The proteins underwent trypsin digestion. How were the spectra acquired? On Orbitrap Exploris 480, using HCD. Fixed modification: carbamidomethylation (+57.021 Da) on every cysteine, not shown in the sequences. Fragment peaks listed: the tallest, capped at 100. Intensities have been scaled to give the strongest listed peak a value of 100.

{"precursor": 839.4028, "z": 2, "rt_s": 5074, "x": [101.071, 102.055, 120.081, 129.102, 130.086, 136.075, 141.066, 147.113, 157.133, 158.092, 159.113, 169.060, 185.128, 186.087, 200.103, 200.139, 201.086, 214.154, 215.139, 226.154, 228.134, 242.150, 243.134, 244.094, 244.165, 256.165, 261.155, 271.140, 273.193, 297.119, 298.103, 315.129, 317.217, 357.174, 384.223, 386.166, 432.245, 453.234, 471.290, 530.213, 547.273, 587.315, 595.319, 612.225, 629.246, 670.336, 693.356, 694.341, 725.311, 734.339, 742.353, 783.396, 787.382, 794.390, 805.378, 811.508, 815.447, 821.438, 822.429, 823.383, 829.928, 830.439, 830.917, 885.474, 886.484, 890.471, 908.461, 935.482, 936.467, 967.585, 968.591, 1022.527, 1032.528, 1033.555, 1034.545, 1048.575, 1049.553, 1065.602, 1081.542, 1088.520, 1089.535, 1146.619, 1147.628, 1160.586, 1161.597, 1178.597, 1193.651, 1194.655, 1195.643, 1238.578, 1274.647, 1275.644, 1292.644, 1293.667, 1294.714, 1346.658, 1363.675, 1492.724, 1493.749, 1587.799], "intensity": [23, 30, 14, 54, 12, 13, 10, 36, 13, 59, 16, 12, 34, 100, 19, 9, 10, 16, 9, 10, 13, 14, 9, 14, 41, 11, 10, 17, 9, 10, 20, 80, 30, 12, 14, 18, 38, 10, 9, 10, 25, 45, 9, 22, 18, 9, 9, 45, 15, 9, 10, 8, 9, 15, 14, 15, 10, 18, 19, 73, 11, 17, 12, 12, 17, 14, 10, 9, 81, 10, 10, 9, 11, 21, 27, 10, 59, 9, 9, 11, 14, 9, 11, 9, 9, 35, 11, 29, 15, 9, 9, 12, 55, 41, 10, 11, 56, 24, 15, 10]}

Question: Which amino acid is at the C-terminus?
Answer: That is lysine (K).

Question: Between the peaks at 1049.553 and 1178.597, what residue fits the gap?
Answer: The residue mass of glutamate (E) is 129.043, which matches the gap of 129.044.

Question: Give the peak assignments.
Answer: {"imm. E": 102.06, "imm. F": 120.08, "y1-H2O": 129.10, "y1-NH3": 130.09, "y1": 147.11, "a2": 158.09, "b2-NH3": 169.06, "b2": 186.09, "int AE": 201.09, "int EL-CO": 215.14, "int EL": 243.13, "int NE": 244.09, "b3-H2O": 297.12, "b3-NH3": 298.10, "b3": 315.13, "y3": 317.22, "int NEL": 357.17, "b4": 386.17, "y4": 432.25, "y5": 547.27, "b6-NH3": 612.23, "b6": 629.25, "y6": 694.34, "b7-NH3": 725.31, "y7-H2O": 805.38, "y7": 823.38, "y8": 936.47, "y9-NH3": 1032.53, "y9": 1049.55, "y10-H2O": 1160.59, "y10-H2O isotope": 1161.60, "y10": 1178.60, "y11": 1292.64, "y12-NH3": 1346.66, "y12": 1363.68, "y13": 1492.72}

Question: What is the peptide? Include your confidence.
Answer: NAEANELLEFDN(deam)GIK, 99%

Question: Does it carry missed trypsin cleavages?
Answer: The peptide contains none.

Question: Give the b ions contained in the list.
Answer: b2, b3, b4 and b6.